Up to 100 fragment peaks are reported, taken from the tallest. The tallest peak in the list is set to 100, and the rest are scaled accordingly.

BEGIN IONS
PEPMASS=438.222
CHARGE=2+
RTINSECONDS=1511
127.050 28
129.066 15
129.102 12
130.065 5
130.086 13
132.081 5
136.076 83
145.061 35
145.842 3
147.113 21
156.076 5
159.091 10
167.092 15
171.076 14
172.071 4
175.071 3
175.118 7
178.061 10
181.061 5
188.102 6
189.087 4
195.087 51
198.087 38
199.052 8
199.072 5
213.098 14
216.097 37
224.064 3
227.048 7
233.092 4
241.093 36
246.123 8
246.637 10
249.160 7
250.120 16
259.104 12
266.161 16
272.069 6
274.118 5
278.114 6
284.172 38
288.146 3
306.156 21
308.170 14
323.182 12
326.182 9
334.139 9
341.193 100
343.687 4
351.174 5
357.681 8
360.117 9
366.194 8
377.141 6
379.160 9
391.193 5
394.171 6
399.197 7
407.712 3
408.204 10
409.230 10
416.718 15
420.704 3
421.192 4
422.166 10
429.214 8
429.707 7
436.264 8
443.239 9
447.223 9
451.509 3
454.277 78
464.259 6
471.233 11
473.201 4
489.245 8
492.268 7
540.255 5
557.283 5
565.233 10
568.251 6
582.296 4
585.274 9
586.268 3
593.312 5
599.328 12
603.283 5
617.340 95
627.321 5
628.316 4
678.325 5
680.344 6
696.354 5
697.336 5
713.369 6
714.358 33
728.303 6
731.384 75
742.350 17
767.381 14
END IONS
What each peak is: 147.113 [y1 +K], 284.172 [y2 +H], 341.193 [y3 +G], 454.277 [y4 +I], 617.340 [y5 +Y], 731.384 [y6 +N], 366.194 [y6^2], 145.061 [b1 +(+43.01)-T], 259.104 [b2 +N], 422.166 [b3 +Y], 129.102 [y1-18], 130.086 [y1-17], 266.161 [y2-18], 323.182 [y3-18], 436.264 [y4-18], 714.358 [y6-17], 357.681 [y6-17^2], 241.093 [b2-18], 394.171 [a3], 429.214 [precursor-18^2], 429.707 [precursor-17^2], 167.092 [int GH-28], 195.087 [int GH], 250.120 [int NY-28], 278.114 [int NY], 308.170 [int IGH], 471.233 [int YIGH], 136.076 [immonium Y]
Match: (+43.01)-TNYIGHK (prob. 90%)
PTMs: carbamylation on the N-terminus
Elemental formula: C38H58N12O12
Calculated monoisotopic mass: 874.4297 Da
Intensity explained: 58%
Bond coverage: 6 of 6
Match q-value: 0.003
Observed mass: 874.429 Da
Order taken from the database: none

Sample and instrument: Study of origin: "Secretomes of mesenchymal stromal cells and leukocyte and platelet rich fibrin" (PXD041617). Sample source (organism): Homo sapiens. Recorded for this sample: material: L-PRF conditioned medium; extract: conditioned medium, 3 kDa ultrafiltration. Cleavage enzyme: trypsin. Precursors were fragmented using HCD; instrument: LTQ Orbitrap Elite.